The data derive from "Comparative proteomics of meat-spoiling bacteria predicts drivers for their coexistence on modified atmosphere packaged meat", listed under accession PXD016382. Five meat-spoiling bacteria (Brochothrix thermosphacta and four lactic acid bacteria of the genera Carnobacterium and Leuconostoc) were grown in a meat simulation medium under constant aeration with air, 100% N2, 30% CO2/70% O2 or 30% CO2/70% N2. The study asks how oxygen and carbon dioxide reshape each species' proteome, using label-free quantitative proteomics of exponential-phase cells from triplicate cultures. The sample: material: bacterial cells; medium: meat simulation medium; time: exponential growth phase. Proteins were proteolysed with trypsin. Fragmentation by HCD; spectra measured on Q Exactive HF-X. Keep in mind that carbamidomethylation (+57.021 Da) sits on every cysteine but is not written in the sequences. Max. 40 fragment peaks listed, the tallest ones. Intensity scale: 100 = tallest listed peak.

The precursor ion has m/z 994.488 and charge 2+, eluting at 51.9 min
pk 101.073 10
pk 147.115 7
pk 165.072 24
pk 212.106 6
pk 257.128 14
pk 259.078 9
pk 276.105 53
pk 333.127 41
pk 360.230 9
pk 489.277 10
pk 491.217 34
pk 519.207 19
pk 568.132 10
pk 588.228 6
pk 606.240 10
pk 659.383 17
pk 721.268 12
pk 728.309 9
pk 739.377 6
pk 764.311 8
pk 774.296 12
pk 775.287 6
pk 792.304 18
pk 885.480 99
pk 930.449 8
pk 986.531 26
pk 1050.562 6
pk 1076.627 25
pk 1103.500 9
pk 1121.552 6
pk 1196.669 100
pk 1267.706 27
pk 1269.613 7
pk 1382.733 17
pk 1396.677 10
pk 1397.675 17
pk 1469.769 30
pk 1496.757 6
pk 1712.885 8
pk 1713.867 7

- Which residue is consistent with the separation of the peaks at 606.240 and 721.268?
  Here the gap is 115.028, a match for aspartate (D) with its residue mass of 115.027.

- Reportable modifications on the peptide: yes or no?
  Yes. Present: oxidation on M1.

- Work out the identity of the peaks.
  1196.669 (y11), 885.480 (y8), 276.105 (b2), 333.127 (b3), 491.217 (a4), 1469.769 (y14), 1267.706 (y12), 986.531 (y9), 519.207 (b4), 792.304 (b7), 1382.733 (y13), 659.383 (y6), 721.268 (b6), 774.296 (b7-H2O), 489.277 (y4), 606.240 (b5), 101.073 (imm. Q), 728.309 (b7-CH4SO), 360.230 (y3), 1103.500 (b10), 259.078 (b2-NH3), 1712.885 (y16), 764.311 (a7), 147.115 (y1), 212.106 (b2-CH4SO), 775.287 (b7-NH3), 588.228 (b5-H2O)

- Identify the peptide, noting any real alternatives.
  * M[Oxidation]QGWSDAPLTPEGLENVK (99%)